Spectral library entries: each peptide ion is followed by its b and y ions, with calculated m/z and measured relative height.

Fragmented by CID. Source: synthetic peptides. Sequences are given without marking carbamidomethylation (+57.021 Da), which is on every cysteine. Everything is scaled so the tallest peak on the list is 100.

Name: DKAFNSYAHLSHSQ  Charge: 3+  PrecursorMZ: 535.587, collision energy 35
158.087[1] b3^2
186.087[1] y3^2
229.603[1] y4^2
231.621[1] b4^2
234.108[11] y2
244.129[11] b2
286.145[1] y5^2
288.642[1] b5^2
315.166[7] b3
332.158[1] b6^2
371.167[4] y3
413.690[1] b7^2
449.209[2] b8^2
458.199[15] y4
462.235[3] b4
471.725[4] y8^2
515.241[8] y9^2
517.738[11] b9^2
571.283[16] y5
574.280[6] b10^2
576.278[1] b5
617.796[3] b11^2
645.797[36] y11^2
663.310[16] b6
681.315[100] y12^2
686.326[17] b12^2
708.342[15] y6
729.842[22] b13^2
745.363[1] y13^2
779.379[9] y7
826.373[4] b7
897.410[6] b8
942.443[3] y8
1029.475[2] y9
1034.469[1] b9
1143.518[1] y10
1147.553[1] b10
1234.585[1] b11
1290.586[1] y11

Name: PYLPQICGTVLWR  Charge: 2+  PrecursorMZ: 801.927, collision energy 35
261.123[19] b2
361.198[4] y2
366.214[1] y6^2
374.207[21] b3
446.229[1] y7^2
471.260[3] b4
474.282[8] y3
502.771[1] y8^2
566.800[2] y9^2
573.351[4] y4
599.319[4] b5
615.327[57] y10^2
671.869[42] y11^2
674.398[3] y5
712.403[12] b6
731.420[11] y6
753.400[5] y12^2
872.433[5] b7
891.451[20] y7
1004.535[8] y8
1030.503[2] b9
1129.571[3] b10
1132.593[4] y9
1229.646[100] y10
1242.655[3] b11
1342.730[8] y11
1428.734[3] b12
1505.793[1] y12

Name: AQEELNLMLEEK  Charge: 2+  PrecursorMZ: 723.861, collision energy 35
276.155[13] y2
329.146[11] b3
405.198[30] y3
458.188[15] b4
495.270[1] y8^2
518.282[51] y4
571.272[23] b5
624.313[6] y10^2
649.323[65] y5
685.315[13] b6
688.342[8] y11^2
762.407[23] y6
798.399[23] b7
876.450[70] y7
929.440[22] b8
989.534[47] y8
1042.524[28] b9
1118.576[44] y9
1171.566[18] b10
1247.619[100] y10
1300.609[11] b11

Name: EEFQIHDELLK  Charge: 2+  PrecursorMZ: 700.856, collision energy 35
259.092[7] b2
260.197[5] y2
373.281[8] y3
377.708[1] y6^2
406.161[3] b3
434.250[2] y7^2
450.198[1] b7^2
498.280[7] y8^2
502.324[20] y4
534.219[7] b4
571.814[87] y9^2
617.350[32] y5
627.804[10] b10^2
636.335[16] y10^2
647.304[9] b5
754.409[100] y6
784.362[12] b6
867.493[57] y7
899.389[12] b7
995.552[18] y8
1028.432[9] b8
1141.516[14] b9
1142.620[16] y9
1254.600[30] b10
1271.663[1] y10

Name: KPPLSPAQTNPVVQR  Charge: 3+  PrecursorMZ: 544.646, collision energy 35
175.119[1] y1
226.155[3] b2
251.161[1] y4^2
262.166[1] b5^2
299.687[30] y5^2
303.178[5] y2
310.692[2] b6^2
323.208[1] b3
346.211[3] b7^2
356.709[7] y6^2
402.246[16] y3
407.233[9] y7^2
410.240[8] b8^2
436.292[3] b4
460.764[7] b9^2
471.262[3] y8^2
501.314[10] y4
517.785[53] b10^2
523.324[8] b5
555.307[3] y10^2
566.311[3] b11^2
598.367[100] y5
615.846[2] b12^2
620.377[1] b6
655.365[1] y12^2
665.380[3] b13^2
691.414[9] b7
703.891[4] y13^2
712.410[14] y6
729.409[4] b14^2
752.418[1] y14^2
813.458[9] y7
819.472[7] b8
920.520[3] b9
941.516[1] y8
1012.553[1] y9
1034.563[8] b10

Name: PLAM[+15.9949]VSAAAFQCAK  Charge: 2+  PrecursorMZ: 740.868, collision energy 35
211.144[2] b2
218.150[1] y2
282.181[10] b3
378.181[11] y3
398.195[1] y7^2
429.217[22] b4
477.229[1] y9^2
506.239[9] y4
528.285[33] b5
600.281[4] y11^2
615.317[14] b6
635.800[9] y12^2
653.308[34] y5
686.354[13] b7
692.342[7] y13^2
724.345[48] y6
757.391[11] b8
795.382[42] y7
828.428[16] b9
866.419[36] y8
953.451[100] y9
975.497[11] b10
1052.519[41] y10
1103.555[5] b11
1199.555[19] y11
1263.586[3] b12
1270.592[27] y12
1334.623[8] b13
1383.676[2] y13

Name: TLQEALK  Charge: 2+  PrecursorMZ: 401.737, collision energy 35
147.113[2] y1
215.139[29] b2
260.197[2] y2
294.671[2] y5^2
331.234[1] y3
343.198[2] b3
351.213[2] y6^2
460.277[9] y4
472.240[1] b4
543.277[1] b5
588.335[100] y5
656.361[3] b6
701.419[2] y6

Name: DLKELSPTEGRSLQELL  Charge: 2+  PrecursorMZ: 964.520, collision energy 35
357.213[3] b3
374.229[1] y3
458.267[7] y8^2
486.256[11] b4
502.287[1] y4
507.261[1] b9^2
573.312[2] y10^2
599.340[15] b5
613.822[1] b11^2
615.371[1] y5
621.838[1] y11^2
657.338[1] b12^2
665.354[1] y12^2
686.372[20] b6
702.403[1] y6
721.896[2] y13^2
777.910[15] b14^2
783.425[1] b7
786.417[3] y14^2
842.431[39] b15^2
850.465[36] y15^2
858.504[4] y7
898.973[85] b16^2
907.007[81] y16^2
915.526[29] y8
1013.515[7] b9
1044.568[5] y9
1070.536[2] b10
1145.616[4] y10
1226.638[7] b11
1242.669[100] y11
1313.670[3] b12
1329.701[69] y12
1426.754[9] b13
1442.785[25] y13
1554.812[4] b14
1571.828[17] y14
1683.855[1] b15
1699.922[1] y15